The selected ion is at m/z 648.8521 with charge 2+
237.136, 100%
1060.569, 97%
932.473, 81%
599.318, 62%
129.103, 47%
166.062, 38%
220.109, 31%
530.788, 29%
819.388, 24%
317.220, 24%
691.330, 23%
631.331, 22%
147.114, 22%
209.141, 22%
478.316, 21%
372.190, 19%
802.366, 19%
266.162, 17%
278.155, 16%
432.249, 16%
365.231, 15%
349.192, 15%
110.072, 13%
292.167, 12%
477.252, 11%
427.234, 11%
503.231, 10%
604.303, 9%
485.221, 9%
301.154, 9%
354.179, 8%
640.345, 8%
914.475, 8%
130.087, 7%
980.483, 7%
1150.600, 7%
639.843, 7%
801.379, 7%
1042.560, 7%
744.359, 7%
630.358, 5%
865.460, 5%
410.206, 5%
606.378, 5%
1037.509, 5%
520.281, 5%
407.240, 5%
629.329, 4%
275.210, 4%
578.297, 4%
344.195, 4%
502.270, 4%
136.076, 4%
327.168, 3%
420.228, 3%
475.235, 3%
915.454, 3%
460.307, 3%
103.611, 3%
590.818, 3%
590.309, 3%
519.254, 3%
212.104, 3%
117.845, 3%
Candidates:
* VHKLQSGDDGLK 99%
PTMs: none
Chemical formula: C55H93N17O19
Calculated mass: 1295.6834 Da
Precursor mass error: +4.8 ppm
Explained intensity: 71%
Bonds covered: 10 of 11
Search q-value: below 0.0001
Neutral mass: 1295.690 Da
What each peak is: 147.114 -> y1, 317.220 -> y3, 432.249 -> y4, 604.303 -> y6, 691.330 -> y7, 819.388 -> y8, 932.473 -> y9, 1060.569 -> y10, 530.788 -> y10²⁺, 599.318 -> y11²⁺, 237.136 -> b2, 365.231 -> b3, 478.316 -> b4, 606.378 -> b5, 865.460 -> b8, 980.483 -> b9, 1037.509 -> b10, 519.254 -> b10²⁺, 1150.600 -> b11, 129.103 -> y1-H2O, 130.087 -> y1-NH3, 801.379 -> y8-H2O, 802.366 -> y8-NH3, 915.454 -> y9-NH3, 1042.560 -> y10-H2O, 590.309 -> y11-H2O²⁺, 460.307 -> b4-H2O, 209.141 -> a2, 639.843 -> precursor-H2O²⁺, 640.345 -> precursor-NH3²⁺, 266.162 -> internal-HK, 110.072 -> Imm-H

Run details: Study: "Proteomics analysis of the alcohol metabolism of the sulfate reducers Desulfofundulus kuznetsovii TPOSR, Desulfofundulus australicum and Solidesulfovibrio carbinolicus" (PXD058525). Sample conditions: material: cells; genotype: wild type; treatment: electron donor: ethanol; dose: 20 mM; medium: sulfate basal medium with cobalt and vitamin B12; time: mid-exponential phase. Peptides were produced with trypsin as the protease. For these measurements the instrument was Orbitrap Exploris 480 and fragmentation was done by HCD.